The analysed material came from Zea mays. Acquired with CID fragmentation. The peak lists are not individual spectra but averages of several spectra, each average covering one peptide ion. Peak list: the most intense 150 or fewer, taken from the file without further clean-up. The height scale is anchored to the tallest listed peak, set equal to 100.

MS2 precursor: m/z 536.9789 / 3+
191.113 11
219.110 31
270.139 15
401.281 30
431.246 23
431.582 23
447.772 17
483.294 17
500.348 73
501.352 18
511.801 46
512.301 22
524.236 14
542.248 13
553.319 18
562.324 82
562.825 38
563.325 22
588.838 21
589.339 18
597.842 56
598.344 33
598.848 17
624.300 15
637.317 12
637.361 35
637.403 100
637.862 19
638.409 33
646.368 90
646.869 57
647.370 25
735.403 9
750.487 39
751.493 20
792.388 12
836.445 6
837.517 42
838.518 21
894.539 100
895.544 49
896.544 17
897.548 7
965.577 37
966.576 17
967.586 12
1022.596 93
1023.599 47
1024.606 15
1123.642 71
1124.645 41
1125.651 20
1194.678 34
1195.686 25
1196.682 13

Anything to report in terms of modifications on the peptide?
No, nothing to report.

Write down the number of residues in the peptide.
The peptide has 16 residues.

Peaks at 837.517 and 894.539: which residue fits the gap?
The two peaks differ by 57.022; this matches glycine (G), residue mass 57.021.

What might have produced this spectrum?
FAVPATGAGSLHVLLR
Chance of being right: 99%

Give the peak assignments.
191.113 [a2], 219.110 [b2], 270.139 [int(PAT)], 401.281 [y3], 431.246 [y13+++], 431.582 [y13+++ iso1], 447.772 [y8++], 483.294 [y9++], 500.348 [y4], 501.352 [y4 iso1], 511.801 [y10++], 512.301 [y10++ iso1], 553.319 [y11-H2O++], 562.324 [y11++], 562.825 [y11++ iso1], 563.325 [y11++ iso2], 588.838 [y12-H2O++], 589.339 [y12-H2O++ iso1], 597.842 [y12++], 598.344 [y12++ iso1], 598.848 [y12++ iso2], 637.361 [y13-H2O++], 637.403 [y5], 637.862 [y13-H2O++ iso1], 638.409 [y5 iso1], 646.368 [y13++], 646.869 [y13++ iso1], 647.370 [y13++ iso2], 750.487 [y6], 751.493 [y6 iso1], 837.517 [y7], 838.518 [y7 iso1], 894.539 [y8], 895.544 [y8 iso1], 896.544 [y8 iso2], 897.548 [y8 iso3], 965.577 [y9], 966.576 [y9 iso1], 967.586 [y9 iso2], 1022.596 [y10], 1023.599 [y10 iso1], 1024.606 [y10 iso2], 1123.642 [y11], 1124.645 [y11 iso1], 1125.651 [y11 iso2], 1194.678 [y12], 1195.686 [y12 iso1], 1196.682 [y12 iso2]